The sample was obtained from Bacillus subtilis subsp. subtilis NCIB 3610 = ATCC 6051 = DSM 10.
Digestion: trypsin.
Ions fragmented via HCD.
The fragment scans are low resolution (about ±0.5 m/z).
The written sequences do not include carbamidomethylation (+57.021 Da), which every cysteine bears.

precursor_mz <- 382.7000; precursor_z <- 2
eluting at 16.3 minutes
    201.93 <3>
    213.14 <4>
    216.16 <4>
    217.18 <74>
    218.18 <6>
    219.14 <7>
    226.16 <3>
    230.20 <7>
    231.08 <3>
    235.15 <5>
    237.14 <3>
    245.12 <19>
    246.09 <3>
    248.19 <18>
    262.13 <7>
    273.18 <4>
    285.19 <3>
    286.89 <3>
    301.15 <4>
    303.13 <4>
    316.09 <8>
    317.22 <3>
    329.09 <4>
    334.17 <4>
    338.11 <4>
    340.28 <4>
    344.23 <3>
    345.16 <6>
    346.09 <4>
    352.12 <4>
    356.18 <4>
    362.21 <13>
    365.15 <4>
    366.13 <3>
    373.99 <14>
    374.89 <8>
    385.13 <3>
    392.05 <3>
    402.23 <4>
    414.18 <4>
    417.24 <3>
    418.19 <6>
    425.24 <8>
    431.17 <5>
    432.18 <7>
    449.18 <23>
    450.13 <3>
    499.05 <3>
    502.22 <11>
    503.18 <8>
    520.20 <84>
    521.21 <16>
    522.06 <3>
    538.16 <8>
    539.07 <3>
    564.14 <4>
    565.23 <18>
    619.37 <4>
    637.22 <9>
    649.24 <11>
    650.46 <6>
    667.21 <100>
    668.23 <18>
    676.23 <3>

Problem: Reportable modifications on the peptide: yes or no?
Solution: No modification to report.

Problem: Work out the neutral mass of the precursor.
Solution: 763.385 Da, found by subtracting 1.00728 from the m/z and multiplying the difference by 2.

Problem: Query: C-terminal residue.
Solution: Lysine, i.e. K.

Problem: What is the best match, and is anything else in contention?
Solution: PFASNTK - very high

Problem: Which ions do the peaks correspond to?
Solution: 217.18 is a2; 245.12 is b2; 248.19 is y2; 316.09 is b3; 345.16 is y3-17; 362.21 is y3; 385.13 is b4-18; 431.17 is y4-18; 432.18 is y4-17; 449.18 is y4; 450.13 is y4 iso1; 502.22 is y5-18; 520.20 is y5; 521.21 is y5 iso1; 649.24 is y6-18; 667.21 is y6; 668.23 is y6 iso1

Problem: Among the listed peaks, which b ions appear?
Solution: b2 and b3.

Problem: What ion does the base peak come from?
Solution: The ion observed at m/z 667.21 is y6. It represents the last 6 residues (FASNTK), charge 1+.

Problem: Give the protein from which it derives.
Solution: scyllo-inositol 2-dehydrogenase (NADP(+)) IolU (iolU, O05265), residues 95 to 101.